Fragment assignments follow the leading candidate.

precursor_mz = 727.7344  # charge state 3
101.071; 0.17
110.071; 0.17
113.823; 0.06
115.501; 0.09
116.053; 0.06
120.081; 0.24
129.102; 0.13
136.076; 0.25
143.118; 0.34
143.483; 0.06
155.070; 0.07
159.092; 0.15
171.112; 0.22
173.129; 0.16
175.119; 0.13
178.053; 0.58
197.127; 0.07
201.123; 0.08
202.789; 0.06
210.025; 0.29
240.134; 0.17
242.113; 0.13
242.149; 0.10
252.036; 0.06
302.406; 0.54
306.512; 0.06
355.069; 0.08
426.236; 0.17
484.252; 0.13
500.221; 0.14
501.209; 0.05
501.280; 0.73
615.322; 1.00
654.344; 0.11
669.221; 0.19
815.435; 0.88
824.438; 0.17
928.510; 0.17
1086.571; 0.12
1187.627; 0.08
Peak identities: y5 (615.32), y7 (815.44), y4 (501.28), a2 (143.12), b2 (171.11), int(PSLQ) (426.24), imm. Q (101.07), b8 (824.44), y8 (928.51), int(SL-CO) (173.13), y4-NH3 (484.25), y1 (175.12), y10 (1086.57), int(PSLQID) (654.34), int(LQ) (242.15), int(SL) (201.12), y11 (1187.63), int(VP) (197.13)
Assignment: AVPSLQIDGLTGTLSLNPTQR (0.90)
PTMs: none
Chemical formula: C94H161N27O32
Monoisotopic mass: 2180.1801 Da
Precursor mass error: +0.6 ppm
Share of listed intensity explained: 57%
Cleavages seen: 9 of 20
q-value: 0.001
Neutral mass: 2180.181 Da
Order taken from the database: A1-V2, P3-D8, G9-L10, G12-T13, S15-L16, P18-Q20

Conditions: Proteins were cut into peptides with trypsin. The instrument was Orbitrap Fusion. Fragments with a clear isotope pattern were recalculated as singly charged ions.